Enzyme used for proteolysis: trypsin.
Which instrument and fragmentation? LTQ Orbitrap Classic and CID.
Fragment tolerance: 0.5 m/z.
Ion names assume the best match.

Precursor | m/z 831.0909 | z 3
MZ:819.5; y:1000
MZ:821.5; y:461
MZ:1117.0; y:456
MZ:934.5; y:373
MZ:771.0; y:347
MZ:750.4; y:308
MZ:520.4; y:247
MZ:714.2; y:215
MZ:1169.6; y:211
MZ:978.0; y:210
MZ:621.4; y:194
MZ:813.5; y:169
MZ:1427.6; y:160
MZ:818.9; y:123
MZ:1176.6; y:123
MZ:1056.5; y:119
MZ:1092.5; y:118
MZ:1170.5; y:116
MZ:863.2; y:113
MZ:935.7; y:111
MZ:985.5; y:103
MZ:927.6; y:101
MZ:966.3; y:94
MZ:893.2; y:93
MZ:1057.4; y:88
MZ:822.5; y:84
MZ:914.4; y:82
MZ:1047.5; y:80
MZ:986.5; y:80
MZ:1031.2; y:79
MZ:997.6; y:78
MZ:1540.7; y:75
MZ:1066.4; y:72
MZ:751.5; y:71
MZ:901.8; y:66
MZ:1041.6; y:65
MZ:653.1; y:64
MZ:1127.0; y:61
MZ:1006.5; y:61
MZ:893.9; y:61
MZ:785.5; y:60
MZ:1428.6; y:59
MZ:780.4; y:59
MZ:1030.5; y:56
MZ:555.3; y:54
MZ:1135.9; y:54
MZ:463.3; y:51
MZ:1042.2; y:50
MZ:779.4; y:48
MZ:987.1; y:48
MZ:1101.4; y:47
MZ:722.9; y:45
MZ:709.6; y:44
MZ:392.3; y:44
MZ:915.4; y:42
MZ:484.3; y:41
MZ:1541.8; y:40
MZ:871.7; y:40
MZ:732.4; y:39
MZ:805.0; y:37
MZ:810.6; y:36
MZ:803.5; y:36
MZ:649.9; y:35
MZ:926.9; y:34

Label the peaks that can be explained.
392.3: y4
463.3: y5
520.4: y6
621.4: y7
750.4: y8
821.5: y9
934.5: y10
1047.5: y11
1176.6: y12
653.1: y13²⁺
709.6: y14²⁺
901.8: y18²⁺
966.3: y19²⁺
1066.4: y21²⁺
1117.0: y22²⁺
722.9: b13²⁺
779.4: b14²⁺
871.7: b16²⁺
1101.4: b21²⁺
732.4: y8-H2O
785.5: b7-H2O
914.4: b8-H2O
985.5: b9-H2O
1056.5: b10-H2O
1169.6: b11-H2O
1041.6: b20-H2O²⁺
714.2: b13-H2O²⁺ or b13-NH3²⁺
978.0: b18-H2O²⁺ or b18-NH3²⁺
751.5: y8 iso1
822.5: y9 iso1
935.7: y10 iso1
1057.4: b10-H2O iso1
1170.5: b11-H2O iso1

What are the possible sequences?
QMTAEELEAALKEIIAETGATSGK, probability 0.99

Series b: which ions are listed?
b13, b14, b16 and b21.

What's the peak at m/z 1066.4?
That's y21²⁺ at m/z 1066.4, in other words the last 21 residues (AEELEAALKEIIAETGATSGK), charge 2+.